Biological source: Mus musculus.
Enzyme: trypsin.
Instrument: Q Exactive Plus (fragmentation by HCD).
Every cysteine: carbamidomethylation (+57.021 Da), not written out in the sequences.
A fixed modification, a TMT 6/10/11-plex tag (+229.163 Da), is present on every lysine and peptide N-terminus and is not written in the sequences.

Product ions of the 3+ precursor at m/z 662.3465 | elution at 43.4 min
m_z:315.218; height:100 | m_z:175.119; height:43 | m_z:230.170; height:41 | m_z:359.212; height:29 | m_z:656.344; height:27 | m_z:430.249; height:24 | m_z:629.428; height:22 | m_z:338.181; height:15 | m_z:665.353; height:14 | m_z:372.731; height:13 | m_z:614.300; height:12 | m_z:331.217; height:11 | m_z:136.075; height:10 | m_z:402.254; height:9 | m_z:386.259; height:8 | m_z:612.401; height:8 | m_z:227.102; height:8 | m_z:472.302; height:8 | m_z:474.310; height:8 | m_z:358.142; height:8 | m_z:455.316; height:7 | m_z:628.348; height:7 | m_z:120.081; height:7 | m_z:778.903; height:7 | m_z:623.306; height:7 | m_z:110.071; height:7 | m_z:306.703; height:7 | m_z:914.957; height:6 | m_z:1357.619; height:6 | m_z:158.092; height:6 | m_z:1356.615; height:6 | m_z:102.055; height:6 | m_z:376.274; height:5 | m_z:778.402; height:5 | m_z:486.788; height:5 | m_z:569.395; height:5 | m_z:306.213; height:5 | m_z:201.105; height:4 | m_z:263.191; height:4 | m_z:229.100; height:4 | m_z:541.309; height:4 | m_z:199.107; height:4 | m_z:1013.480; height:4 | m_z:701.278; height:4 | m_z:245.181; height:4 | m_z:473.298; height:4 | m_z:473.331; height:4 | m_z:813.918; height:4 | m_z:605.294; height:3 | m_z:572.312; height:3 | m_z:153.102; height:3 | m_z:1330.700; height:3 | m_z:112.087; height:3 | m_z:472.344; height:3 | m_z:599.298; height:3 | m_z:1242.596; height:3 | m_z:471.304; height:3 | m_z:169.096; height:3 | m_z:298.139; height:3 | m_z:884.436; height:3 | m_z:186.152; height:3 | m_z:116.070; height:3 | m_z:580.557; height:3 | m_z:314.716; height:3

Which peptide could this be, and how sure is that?
EAPEPMELDDPKR (confidence 99%)

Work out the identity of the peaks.
y1 = 175.12, y3 = 629.43, y3++ = 315.22, y4++ = 372.73, y6++ = 486.79, y9++ = 665.35, y11++ = 778.40, y12++ = 813.92, b1 = 359.21, b2 = 430.25, b4 = 656.34, b6 = 884.44, b7 = 1013.48, b10 = 1356.62, y1-NH3 = 158.09, y3-NH3 = 612.40, y3-NH3++ = 306.70, a1 = 331.22, a2 = 402.25, a4 = 628.35, AP internal = 169.10, PE-CO internal = 199.11, PM-CO internal = 201.11, PE internal = 227.10, PM internal = 229.10, APE internal = 298.14, EPM internal = 358.14, PK internal = 455.32, PMELDD internal = 701.28, imm. E = 102.06, imm. R-NH3 = 112.09, intact tag = 230.17, y11++ M+1 = 778.90, b10 M+1 = 1357.62

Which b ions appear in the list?
b1, b2, b4, b6, b7 and b10.

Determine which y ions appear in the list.
y1, y3, y4, y6, y9, y11 and y12.